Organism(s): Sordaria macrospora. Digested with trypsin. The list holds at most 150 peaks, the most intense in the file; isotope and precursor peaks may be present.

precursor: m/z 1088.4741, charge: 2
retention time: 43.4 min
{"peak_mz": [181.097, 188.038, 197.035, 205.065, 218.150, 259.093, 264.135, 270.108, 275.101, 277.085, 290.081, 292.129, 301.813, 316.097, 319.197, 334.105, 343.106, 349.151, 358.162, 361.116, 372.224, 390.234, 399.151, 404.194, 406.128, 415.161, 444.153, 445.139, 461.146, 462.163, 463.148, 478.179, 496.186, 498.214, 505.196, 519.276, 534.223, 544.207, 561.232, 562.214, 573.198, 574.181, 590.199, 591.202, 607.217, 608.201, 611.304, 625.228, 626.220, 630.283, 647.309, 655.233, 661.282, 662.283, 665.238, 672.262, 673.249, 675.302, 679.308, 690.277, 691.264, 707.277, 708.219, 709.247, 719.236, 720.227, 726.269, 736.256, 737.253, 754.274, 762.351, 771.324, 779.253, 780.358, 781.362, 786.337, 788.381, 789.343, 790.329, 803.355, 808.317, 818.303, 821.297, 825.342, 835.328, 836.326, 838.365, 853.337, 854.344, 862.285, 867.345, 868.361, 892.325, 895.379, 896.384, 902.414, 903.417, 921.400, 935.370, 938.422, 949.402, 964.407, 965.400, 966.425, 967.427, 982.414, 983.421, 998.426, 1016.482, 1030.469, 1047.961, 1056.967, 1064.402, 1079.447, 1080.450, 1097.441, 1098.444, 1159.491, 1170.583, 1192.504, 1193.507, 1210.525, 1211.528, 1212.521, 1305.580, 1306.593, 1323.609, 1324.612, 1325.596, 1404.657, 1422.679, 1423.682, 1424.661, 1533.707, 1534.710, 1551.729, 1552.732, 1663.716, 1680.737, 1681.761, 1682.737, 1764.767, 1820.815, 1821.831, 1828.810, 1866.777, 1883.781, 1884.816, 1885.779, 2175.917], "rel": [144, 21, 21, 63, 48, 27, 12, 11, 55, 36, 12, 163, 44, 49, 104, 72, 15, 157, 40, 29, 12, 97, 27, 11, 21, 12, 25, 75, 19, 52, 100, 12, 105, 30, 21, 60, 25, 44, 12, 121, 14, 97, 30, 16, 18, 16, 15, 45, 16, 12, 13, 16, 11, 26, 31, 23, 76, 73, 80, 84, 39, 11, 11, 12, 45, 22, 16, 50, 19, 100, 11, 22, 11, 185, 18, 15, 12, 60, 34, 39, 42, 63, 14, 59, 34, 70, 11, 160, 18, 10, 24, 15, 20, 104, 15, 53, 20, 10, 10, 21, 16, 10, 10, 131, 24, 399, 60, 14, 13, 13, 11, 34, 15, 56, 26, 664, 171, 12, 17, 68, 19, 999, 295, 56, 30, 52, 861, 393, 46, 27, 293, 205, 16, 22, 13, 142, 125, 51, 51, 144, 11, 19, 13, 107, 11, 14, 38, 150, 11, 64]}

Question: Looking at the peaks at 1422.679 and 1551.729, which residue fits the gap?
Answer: That is a gap of 129.050, so it matches glutamate (E) (residue mass 129.043).

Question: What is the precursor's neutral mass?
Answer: Neutral mass: 2174.934 Da; formula: (m/z − 1.00728) × 2.

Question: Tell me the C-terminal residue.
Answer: Lysine (K)

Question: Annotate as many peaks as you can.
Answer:
1210.525 y11
1323.609 y12
1097.441 y10
982.414 y9
1324.612 y12 13C
1211.528 y11 13C
1422.679 y13
1423.682 y13 13C
780.358 y7
1098.444 y10 13C
292.129 b2
853.337 b7
349.151 b3
1884.816 y17
1551.729 y14
966.425 b8
1552.732 y14 13C
496.186 b4
895.379 y8
319.197 y3
463.148 GM[Oxidation]EE internal
754.274 b6
390.234 y4
690.277 b6-64
679.308 y6
334.105 GM[Oxidation]E internal
1192.504 y11-18
205.065 GM[Oxidation] internal
789.343 b7-64
519.276 y5
983.421 y9 13C
825.342 a7
1212.521 y11 13C2
275.101 b2-17
1306.593 y12-17
462.163 QGM[Oxidation]E internal
736.256 b6-18
316.097 GM[Oxidation]E-18 internal
218.150 y2
625.228 b5
358.162 EEV internal
277.085 M[Oxidation]E internal
835.328 b7-18
361.116 C[Carbamidomethyl]EA internal
259.093 EE internal
1404.657 y13-18
662.283 y6-17
967.427 b8 13C
1533.707 y14-18
406.128 M[Oxidation]EE internal
505.196 M[Oxidation]EEV internal
1193.507 y11-18 13C
737.253 b6-18 13C
607.217 b5-18
781.362 y7 13C
854.344 b7 13C
949.402 b8-17
608.201 b5-17
896.384 y8 13C
343.106 C[Carbamidomethyl]EA-18 internal
998.426 y18-17^2
1534.710 y14-18 13C
1820.815 y17-64
478.179 b4-18
264.135 a2
290.081 C[Carbamidomethyl]E internal
561.232 b5-64
372.224 y4-18
762.351 y7-18
964.407 y9-18

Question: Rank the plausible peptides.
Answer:
1) YQGM[Oxidation]EEVILDSDTC[Carbamidomethyl]EATAK, 99%

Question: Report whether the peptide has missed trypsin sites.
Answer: It has none.

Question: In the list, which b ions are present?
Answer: b2, b3, b4, b5, b6, b7 and b8.

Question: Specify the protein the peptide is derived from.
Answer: Polyketide synthase (SMACR_03130, A0A8S9A1B2), residues 1491 to 1509; number of other genes with the same peptide: 1.